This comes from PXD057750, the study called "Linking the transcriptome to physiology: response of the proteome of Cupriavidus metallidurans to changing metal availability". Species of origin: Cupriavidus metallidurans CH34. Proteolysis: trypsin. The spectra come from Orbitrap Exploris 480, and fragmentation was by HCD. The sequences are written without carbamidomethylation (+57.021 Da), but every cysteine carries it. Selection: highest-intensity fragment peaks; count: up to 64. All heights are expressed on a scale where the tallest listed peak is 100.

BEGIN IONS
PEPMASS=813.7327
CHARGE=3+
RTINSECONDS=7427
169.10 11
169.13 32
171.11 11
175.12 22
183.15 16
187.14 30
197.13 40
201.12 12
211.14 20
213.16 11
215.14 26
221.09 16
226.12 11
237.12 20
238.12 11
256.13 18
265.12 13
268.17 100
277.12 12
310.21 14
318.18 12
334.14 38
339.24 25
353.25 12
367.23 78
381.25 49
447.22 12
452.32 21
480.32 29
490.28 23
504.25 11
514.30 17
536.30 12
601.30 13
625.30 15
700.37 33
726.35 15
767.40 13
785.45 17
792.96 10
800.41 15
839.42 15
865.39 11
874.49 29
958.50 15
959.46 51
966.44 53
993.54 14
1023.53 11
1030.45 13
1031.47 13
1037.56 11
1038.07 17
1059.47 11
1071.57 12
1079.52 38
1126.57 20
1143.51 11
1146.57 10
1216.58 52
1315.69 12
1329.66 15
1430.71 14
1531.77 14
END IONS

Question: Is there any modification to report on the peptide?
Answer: Negative.

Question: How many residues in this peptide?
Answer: It contains 22 residues.

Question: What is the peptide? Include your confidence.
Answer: LTYGSPGTMTTLHLTMEDLAMR
ID confidence: very strong, 99%

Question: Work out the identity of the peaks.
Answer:
y1 175.12
y4 490.28
y7 865.39
y8 966.44
y9 1079.52
y10 1216.58
y11 1329.66
y12 1430.71
y13 1531.77
y17++ 959.46
b2 215.14
b2-H2O 197.13
b5-H2O 504.25
b6-H2O 601.30
a2 187.14
int(PGT-H2O) 238.12
int(PGT) 256.13
int(TMT) 334.14

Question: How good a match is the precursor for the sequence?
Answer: A theoretical m/z of 813.7287 puts the error at +4.9 ppm.

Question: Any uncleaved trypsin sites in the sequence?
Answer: There are none.

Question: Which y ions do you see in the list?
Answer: y1, y4, y7, y8, y9, y10, y11, y12, y13 and y17.

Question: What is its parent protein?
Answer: Extra-cytoplasmic Solute Receptor (bug, Q1LMA5), residues 158 to 179.